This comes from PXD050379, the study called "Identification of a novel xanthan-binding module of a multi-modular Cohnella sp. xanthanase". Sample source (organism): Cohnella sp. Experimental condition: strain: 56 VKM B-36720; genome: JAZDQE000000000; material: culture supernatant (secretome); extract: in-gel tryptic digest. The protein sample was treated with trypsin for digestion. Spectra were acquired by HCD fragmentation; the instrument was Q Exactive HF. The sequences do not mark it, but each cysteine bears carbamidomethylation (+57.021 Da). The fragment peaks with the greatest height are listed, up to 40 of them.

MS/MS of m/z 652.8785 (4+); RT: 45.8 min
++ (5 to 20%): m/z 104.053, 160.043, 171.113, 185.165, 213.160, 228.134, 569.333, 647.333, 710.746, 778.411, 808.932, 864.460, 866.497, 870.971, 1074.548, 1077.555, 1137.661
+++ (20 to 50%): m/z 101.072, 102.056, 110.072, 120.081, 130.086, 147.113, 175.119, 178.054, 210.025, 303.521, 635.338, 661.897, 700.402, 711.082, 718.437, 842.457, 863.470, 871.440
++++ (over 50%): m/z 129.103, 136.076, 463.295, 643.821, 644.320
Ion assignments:
147.113  y1+ +K
463.295  y8++
1137.661  y10+ +PD
569.333  y10++
661.897  y12++ +GK
718.437  y13++ +I
710.746  y21+++
213.160  b2+ +LV
1074.548  b11+
842.457  b17++
129.103  y1-H2O+
130.086  y1-NH3+
185.165  a2+
228.134  int. AGV
102.056  imm. E
110.072  imm. H
711.082  y21+++ iso1
Proposed sequence: LVEHPAVAEAGVIGKPDPLRGEIIK
Estimated probability: 90%
Modifications: none
Formula: C118H198N32O34
Calculated mass: 2607.4748 Da
Share of listed intensity explained: 46%
Residues whose order the peaks leave open: L1-V2, E3-H4, P5-G11, G14-K15, P16-D17, P18-I24